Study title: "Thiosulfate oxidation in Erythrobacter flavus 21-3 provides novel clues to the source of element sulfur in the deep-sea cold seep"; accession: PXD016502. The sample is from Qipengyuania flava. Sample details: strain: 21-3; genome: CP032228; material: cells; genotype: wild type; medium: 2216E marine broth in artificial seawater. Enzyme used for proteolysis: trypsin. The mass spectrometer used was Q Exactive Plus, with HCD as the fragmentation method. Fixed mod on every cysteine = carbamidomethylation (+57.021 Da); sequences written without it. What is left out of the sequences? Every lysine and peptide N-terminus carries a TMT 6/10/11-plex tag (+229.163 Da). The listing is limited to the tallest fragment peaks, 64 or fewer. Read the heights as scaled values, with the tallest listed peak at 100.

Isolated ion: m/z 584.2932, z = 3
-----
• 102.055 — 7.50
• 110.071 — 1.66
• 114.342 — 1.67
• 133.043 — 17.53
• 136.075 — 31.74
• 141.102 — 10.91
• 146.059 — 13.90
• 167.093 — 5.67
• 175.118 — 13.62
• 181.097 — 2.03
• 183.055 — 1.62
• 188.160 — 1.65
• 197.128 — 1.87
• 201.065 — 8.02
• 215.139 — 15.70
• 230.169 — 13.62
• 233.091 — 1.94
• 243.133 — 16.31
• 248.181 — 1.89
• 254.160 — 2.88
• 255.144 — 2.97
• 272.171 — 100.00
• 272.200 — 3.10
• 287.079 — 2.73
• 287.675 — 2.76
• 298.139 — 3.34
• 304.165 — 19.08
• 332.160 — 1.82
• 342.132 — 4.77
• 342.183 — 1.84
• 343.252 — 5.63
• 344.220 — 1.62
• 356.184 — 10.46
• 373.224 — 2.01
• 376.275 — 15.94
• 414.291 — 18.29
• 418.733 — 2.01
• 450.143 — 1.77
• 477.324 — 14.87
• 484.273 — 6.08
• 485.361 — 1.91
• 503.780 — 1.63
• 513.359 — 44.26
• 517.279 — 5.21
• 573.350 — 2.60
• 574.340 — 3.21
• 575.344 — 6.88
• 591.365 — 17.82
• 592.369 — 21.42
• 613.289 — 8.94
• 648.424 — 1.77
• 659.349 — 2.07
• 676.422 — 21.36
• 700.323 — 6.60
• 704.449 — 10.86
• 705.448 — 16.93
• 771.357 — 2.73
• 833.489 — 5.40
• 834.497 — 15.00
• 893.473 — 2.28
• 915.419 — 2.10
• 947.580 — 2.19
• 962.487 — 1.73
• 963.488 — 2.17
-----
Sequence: LAVYCGSASPEDPR
How sure: very strong, 99%
Modifications: only the fixed ones | Molecular formula: C72[13C]4H120N19[15N]O25S | Monoisotopic mass: 1749.8559 Da | Mass error: +1.1 ppm | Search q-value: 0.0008 | Protein match: Cytokinin riboside 5'-monophosphate phosphoribohydrolase (D0Y83_06075, A0A222EYD3) | Location: 4-17 | Organism: Qipengyuania flava | Observed mass: 1749.858 Da
What each peak is: 175.118 -> y_1 +R; 272.171 -> y_2 +P; 613.289 -> y_5 +PED; 700.323 -> y_6 +S; 771.357 -> y_7 +A; 915.419 -> y_9 +GS; 343.252 -> b_1 +L; 414.291 -> b_2 +A; 513.359 -> b_3 +V; 676.422 -> b_4 +Y; 893.473 -> b_6 +CG; 254.160 -> y_2-H2O; 255.144 -> y_2-NH3; 962.487 -> b_7-H2O; 485.361 -> a_3; 648.424 -> a_4; 102.055 -> imm. E; 133.043 -> imm. C(cam); 136.075 -> imm. Y; 230.169 -> cleaved tag